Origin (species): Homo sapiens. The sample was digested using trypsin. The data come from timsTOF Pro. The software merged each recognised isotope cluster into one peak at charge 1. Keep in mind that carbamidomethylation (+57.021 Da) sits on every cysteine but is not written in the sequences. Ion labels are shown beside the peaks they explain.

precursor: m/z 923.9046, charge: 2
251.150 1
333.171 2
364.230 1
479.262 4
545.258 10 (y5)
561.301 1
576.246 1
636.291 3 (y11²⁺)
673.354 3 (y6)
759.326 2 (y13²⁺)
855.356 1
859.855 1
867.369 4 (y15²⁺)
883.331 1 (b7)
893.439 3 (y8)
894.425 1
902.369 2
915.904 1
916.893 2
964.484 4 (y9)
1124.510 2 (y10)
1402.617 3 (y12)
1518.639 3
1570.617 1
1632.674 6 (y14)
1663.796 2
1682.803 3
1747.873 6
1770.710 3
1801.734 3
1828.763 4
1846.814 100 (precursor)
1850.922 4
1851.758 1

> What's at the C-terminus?
Lysine, i.e. K.

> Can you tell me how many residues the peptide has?
It has 16 residues.

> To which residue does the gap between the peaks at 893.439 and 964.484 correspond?
That is a gap of 71.045, so it matches alanine (A) (residue mass 71.037).

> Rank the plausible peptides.
ITDN[+0.9840]MFCAGYKPDEGK
Confidence: 0.99

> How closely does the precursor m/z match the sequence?
m/z calculated: 923.9029. Resulting error: +1.8 ppm.